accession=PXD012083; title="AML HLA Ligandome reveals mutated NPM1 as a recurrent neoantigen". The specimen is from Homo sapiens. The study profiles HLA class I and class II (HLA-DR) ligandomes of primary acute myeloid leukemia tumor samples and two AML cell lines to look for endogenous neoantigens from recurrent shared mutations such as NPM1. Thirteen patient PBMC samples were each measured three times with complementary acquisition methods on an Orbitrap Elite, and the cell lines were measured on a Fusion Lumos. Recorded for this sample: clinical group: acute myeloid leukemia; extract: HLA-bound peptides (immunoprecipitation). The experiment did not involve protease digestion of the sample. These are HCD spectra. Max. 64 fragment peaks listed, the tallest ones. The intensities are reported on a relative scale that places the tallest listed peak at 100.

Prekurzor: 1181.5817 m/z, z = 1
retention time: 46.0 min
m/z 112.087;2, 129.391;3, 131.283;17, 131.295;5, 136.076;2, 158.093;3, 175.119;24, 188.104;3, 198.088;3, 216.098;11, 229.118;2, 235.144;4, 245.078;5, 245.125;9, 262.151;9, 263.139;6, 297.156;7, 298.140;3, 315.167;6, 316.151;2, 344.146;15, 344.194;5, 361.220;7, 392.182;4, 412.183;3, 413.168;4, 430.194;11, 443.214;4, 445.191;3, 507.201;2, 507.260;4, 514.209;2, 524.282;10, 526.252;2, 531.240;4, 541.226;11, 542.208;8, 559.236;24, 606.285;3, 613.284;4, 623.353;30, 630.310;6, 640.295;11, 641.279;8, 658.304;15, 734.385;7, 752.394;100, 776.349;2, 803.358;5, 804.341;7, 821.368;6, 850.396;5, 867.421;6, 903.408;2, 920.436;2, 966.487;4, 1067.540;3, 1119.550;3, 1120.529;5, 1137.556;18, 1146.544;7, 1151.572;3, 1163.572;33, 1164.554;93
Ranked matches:
1. NTVDEVYVSR (0.99)
Mods: none | Formula: C50H80N14O19 | Precursor mass error: +1.7 ppm | Explained intensity: 82% | Bond coverage: 9 of 9 | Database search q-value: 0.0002 | Species: Homo sapiens | Precursor neutral mass: 1180.574 Da | Order not shown by the fragments: none
Matched peaks: imm R-NH3 112.087; imm Y 136.076; y1 175.119; a2 188.104; b2 216.098; internal EV 229.118; internal VY-CO 235.144; internal DE 245.078; y2 262.151; internal VY 263.139; internal TVD-H2O 298.140; b3 315.167; internal TVD 316.151; internal VDE 344.146; y3 361.220; internal EVY 392.182; b4 430.194; internal VDEV 443.214; internal TVDE 445.191; y4 524.282; a5 531.240; b5-H2O 541.226; b5-NH3 542.208; b5 559.236; y5 623.353; a6 630.310; b6-H2O 640.295; b6-NH3 641.279; b6 658.304; y6-H2O 734.385; y6 752.394; b7-H2O 803.358; b7-NH3 804.341; b7 821.368; y7-NH3 850.396; y7 867.421; b8-NH3 903.408; b8 920.436; y8 966.487; y9 1067.540; parent-H2O 1163.572; parent-NH3 1164.554